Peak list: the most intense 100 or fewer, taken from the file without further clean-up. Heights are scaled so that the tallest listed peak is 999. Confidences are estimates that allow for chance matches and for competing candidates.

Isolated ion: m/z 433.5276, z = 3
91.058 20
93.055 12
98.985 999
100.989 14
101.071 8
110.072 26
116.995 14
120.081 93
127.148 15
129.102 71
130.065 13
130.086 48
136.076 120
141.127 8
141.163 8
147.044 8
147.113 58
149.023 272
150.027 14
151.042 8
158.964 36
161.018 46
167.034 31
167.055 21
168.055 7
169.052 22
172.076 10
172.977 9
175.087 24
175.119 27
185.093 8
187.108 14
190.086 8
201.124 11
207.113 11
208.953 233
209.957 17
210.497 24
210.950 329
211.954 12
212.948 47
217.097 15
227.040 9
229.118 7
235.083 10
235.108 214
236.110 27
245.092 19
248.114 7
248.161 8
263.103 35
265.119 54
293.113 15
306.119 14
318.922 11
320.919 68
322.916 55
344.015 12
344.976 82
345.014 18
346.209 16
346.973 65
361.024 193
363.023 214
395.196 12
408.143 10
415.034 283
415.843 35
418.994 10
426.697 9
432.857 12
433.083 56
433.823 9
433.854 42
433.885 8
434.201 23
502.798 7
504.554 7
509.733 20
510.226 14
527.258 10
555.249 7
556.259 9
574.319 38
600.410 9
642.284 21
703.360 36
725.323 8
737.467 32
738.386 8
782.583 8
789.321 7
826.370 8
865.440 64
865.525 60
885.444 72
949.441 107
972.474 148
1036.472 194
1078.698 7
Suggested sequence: DFSPARDDM[Oxidation]TK - near certain
Mods: oxidation on M9
Formula: C53H83N15O21S
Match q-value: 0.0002
Species: Nitrososphaera viennensis
Neutral mass: 1297.561 Da
Ions assigned: 147.113 [y1], 248.161 [y2], 395.196 [y3], 510.226 [y4], 426.697 [y7^2], 949.441 [y8], 1036.472 [y9], 263.103 [b2], 129.102 [y1-H2O], 130.086 [y1-NH3], 885.444 [y8-CH4SO], 972.474 [y9-CH4SO], 509.733 [y9-H2O^2], 245.092 [b2-H2O], 235.108 [a2], 120.081 [imm(F)], 236.110 [a2 isotope]

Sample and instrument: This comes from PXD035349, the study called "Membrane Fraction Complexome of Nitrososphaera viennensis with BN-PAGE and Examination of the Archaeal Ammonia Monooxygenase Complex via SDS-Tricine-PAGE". Sample: Nitrososphaera viennensis EN76. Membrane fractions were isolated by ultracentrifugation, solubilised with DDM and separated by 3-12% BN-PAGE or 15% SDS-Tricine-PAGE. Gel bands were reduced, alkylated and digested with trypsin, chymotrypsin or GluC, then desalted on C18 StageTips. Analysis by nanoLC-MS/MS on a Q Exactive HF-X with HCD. Conditions of this sample: strain: EN76; material: membrane fraction; medium: freshwater medium with ammonium chloride and pyruvate; setting: continuous bioreactor culture; extract: n-dodecyl-beta-D-maltoside solubilised membrane proteins, gel bands. The sample was digested using trypsin. Multiply charged fragments may be listed at their singly charged m/z, since the data were charge-deconvoluted.